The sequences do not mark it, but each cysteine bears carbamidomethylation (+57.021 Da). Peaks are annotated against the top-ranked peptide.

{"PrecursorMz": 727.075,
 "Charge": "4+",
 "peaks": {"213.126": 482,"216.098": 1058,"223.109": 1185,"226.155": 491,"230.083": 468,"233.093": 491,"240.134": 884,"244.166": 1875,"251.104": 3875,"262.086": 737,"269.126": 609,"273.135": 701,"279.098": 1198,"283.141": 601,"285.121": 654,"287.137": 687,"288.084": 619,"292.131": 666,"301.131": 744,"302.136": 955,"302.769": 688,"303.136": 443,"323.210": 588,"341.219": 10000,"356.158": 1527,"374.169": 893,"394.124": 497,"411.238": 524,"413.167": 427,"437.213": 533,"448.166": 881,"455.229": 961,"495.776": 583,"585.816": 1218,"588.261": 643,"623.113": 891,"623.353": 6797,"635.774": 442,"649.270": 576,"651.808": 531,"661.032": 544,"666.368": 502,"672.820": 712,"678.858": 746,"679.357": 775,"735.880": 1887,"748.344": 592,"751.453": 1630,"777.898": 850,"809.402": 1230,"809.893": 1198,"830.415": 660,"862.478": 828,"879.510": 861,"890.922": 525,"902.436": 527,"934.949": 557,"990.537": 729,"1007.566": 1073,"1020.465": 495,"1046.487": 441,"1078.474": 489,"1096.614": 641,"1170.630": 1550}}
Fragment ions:
* 216.10 = internal SQ
* 223.11 = internal SY-28
* 226.16 = y2-18
* 233.09 = internal SY-18
* 244.17 = y2
* 251.10 = internal SY
* 262.09 = internal M(ox)N
* 269.13 = b3-18
* 273.14 = internal NW-28
* 279.10 = internal DY
* 283.14 = internal PGQ
* 285.12 = internal SQS-18
* 287.14 = b3
* 288.08 = internal DGD
* 292.13 = internal YQ
* 301.13 = internal NW
* 302.14 = internal SVD
* 303.14 = internal SQS
* 323.21 = y3-18
* 341.22 = y3
* 356.16 = b4-18
* 374.17 = b4
* 394.12 = internal DYD
* 411.24 = internal QKPG
* 448.17 = internal M(ox)NW
* 455.23 = b5-18
* 495.78 = y9-17^2
* 585.82 = y10^2
* 588.26 = b6
* 623.35 = y6
* 678.86 = y11^2
* 679.36 = y11^2 iso1
* 735.88 = y12^2
* 751.45 = y7
* 809.40 = y13^2
* 809.89 = y13^2 iso1
* 862.48 = y8-17
* 879.51 = y8
* 890.92 = y14^2
* 990.54 = y9-17
* 1007.57 = y9
* 1020.47 = y17^2
* 1170.63 = y10
Leading candidate: ASQSVDYDGDSYM(ox)NWYQQKPGQPPK (99%)
Modified residues: oxidation on M13 | Monoisotopic mass: 2904.2661 Da | Matched intensity: 82% | Cleavages seen: 15 of 24 | Measured neutral mass: 2904.271 Da | Order taken from the database: A1-Q3, V5-D6, Y7-D8, G9-S11, P20-Q22, P24-K25

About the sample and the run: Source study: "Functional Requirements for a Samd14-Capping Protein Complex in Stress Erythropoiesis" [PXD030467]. Sample conditions: organism: Mus musculus; material: G1E-ΔEnh cells, anti-HA pulldown. Run on Q Exactive.